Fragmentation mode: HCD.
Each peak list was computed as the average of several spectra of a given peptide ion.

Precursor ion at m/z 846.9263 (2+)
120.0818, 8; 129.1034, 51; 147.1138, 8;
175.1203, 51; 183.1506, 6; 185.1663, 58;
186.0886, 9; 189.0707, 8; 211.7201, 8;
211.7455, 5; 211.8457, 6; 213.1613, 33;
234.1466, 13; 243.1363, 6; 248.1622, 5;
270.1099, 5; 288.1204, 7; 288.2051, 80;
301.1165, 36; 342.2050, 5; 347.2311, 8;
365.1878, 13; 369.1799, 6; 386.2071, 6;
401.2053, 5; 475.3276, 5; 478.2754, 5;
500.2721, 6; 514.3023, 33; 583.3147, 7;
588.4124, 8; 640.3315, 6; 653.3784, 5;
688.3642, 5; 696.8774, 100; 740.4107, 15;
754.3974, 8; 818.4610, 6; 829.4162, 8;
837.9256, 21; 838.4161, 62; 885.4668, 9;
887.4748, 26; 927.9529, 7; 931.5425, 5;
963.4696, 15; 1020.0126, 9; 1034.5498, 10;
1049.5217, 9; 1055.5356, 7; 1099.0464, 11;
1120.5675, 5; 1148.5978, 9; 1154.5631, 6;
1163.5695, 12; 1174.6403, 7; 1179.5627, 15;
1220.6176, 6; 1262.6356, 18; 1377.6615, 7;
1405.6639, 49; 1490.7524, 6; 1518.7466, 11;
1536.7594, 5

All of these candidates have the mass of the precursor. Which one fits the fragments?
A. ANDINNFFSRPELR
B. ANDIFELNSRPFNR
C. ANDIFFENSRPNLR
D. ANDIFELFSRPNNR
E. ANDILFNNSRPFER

ANDINNFFSRPELR (A).

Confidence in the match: 99%
Fragment annotation: imm F 120.08; y(1) 175.12; b(2) 186.09; internal EL 243.14; y(2) 288.21; b(3) 301.12; y(4) 514.30; y(9)++ 583.31; y(10)++ 640.33; y(5)-NH3 653.38; y(11)-NH3++ 688.36; y(11)++ 696.88; y(6)-NH3 740.41; y(12)++ 754.40; precursor-H2O++ 837.93; precursor-NH3++ 838.42; y(7)-NH3 887.47; y(8)-NH3 1034.55; y(9)-NH3 1148.60; b(10) 1179.56; y(10)-NH3 1262.64; a(12) 1377.66; b(12) 1405.66; y(12)-NH3 1490.75; b(13) 1518.75